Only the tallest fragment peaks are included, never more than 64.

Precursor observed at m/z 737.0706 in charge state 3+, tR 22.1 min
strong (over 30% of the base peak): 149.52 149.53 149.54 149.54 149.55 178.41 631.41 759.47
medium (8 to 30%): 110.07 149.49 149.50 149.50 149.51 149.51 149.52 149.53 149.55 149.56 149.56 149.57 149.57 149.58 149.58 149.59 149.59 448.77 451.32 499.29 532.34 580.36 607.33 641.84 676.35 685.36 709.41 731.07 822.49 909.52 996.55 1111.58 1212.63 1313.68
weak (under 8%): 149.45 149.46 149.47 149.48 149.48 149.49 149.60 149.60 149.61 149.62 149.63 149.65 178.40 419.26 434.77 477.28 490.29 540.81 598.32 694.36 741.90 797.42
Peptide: [TMTpro]-NIVQHTTDSSLEEK[TMTpro]
Estimated confidence: confident
Mods: a TMTpro tag on the N-terminus and a TMTpro tag on K14
Monoisotopic mass: 2208.1883 Da
Mass error: +0.7 ppm
Intensity explained: 36%
Backbone bonds with an ion: 13 of 13
Source protein: ESF1 homolog (ESF1, Q9H501)
Protein's organism: Homo sapiens
What each peak is:
| m/z | ion |
|---|---|
| 110.07 | imm(H) |
| 419.26 | b1 |
| 448.77 | b5++ |
| 451.32 | y1 |
| 490.29 | b6-H2O++ |
| 499.29 | b6++ |
| 532.34 | b2 |
| 540.81 | b7-H2O++ |
| 580.36 | y2 |
| 598.32 | b8-H2O++ |
| 607.33 | b8++ |
| 631.41 | b3 |
| 641.84 | b9-H2O++ |
| 685.36 | b10-H2O++ |
| 694.36 | b10++ |
| 709.41 | y3 |
| 731.07 | precursor-H2O+++ |
| 741.90 | b11-H2O++ |
| 759.47 | b4 |
| 822.49 | y4 |
| 909.52 | y5 |
| 996.55 | y6 |
| 1111.58 | y7 |
| 1212.63 | y8 |
| 1313.68 | y9 |

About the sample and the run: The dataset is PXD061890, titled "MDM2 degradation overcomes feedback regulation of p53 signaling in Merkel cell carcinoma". Source species: Homo sapiens. The digesting enzyme was trypsin. Instrument and fragmentation method: Orbitrap Fusion Lumos, HCD.